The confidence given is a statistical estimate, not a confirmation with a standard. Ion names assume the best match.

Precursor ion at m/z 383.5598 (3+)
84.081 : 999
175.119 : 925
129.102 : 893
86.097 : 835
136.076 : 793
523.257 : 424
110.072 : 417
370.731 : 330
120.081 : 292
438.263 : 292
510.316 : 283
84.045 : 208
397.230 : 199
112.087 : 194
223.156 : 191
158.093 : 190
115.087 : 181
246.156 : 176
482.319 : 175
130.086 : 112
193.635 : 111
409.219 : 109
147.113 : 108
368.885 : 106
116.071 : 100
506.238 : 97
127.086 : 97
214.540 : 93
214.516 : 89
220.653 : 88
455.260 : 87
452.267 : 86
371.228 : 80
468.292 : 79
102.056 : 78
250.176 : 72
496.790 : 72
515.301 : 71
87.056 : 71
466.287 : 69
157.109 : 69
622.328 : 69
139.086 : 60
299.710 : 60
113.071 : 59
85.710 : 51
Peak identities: 175.119 y1; 246.156 y2; 409.219 y3; 523.257 y4; 622.328 y5; 496.790 y8^2+; 157.109 b2^2+; 370.731 b6^2+; 452.267 b7^2+; 158.093 y1-17; 506.238 y4-17; 397.230 b3-17; 510.316 b4-17; 86.097 Imm-L/I; 87.056 Imm-N; 112.087 Imm-R-17; 136.076 Imm-Y
Candidate: RRTLVNYAR - very high
Molecular formula: C49H85N19O13; Monoisotopic mass: 1147.6574 Da; Mass error: +0.1 ppm; Bond coverage: 7 of 8; From protein: Uncharacterized protein (DPMN_037633, A0A9D4MFQ2); Residues: 47-55; Precursor neutral mass: 1147.658 Da

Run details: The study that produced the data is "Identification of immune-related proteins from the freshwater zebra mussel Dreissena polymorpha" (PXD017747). Sample species: Dreissena polymorpha. The protease here was trypsin. Spectra from Q Exactive HF.